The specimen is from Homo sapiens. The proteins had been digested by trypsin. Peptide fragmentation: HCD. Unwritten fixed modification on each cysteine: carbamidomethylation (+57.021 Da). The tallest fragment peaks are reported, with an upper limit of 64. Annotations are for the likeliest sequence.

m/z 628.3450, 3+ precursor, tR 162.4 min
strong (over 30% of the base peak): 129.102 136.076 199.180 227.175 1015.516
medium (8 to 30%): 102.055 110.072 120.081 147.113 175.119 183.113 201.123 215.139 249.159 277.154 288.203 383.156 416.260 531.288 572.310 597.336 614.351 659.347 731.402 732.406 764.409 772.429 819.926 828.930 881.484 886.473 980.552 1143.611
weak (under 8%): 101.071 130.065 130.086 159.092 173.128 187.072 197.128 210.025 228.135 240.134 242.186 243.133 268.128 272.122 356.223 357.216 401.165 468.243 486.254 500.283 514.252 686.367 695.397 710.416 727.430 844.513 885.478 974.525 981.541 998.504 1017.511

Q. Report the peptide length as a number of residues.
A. Length: 16 residues.

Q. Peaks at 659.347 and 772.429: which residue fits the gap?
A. It works out to 113.082, which fits leucine or isoleucine (L/I) (residue mass 113.084).

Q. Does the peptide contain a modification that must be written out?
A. None to report.

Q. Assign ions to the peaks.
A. y1 +R (175.119) | y2 +I (288.203) | y3 +Q (416.260) | y4 +D (531.288) | y5 +Q (659.347) | y6 +L (772.429) | y7 +N (886.473) | y8 +E (1015.516) | y9 +K (1143.611) | y9++ (572.310) | y11++ +DI (686.367) | y13++ +GV (764.409) | y14++ +E (828.930) | y15++ +I (885.478) | b2 +LI (227.175) | y14-H2O++ (819.926) | a2 (199.180) | internal-EG (187.072) | internal-IE-CO (215.139) | internal-NL (228.135) | internal-IK (242.186) | internal-IE (243.133) | internal-GVD (272.122) | internal-EGVD (401.165) | internal-DIKE (486.254) | Imm-Q (101.071) | Imm-E (102.055)

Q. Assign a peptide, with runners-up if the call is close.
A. LIEGVDIKENLQDQIR
ID confidence: 99%

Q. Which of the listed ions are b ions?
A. b2.

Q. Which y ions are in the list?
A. y1, y2, y3, y4, y5, y6, y7, y8, y9, y11, y13, y14 and y15.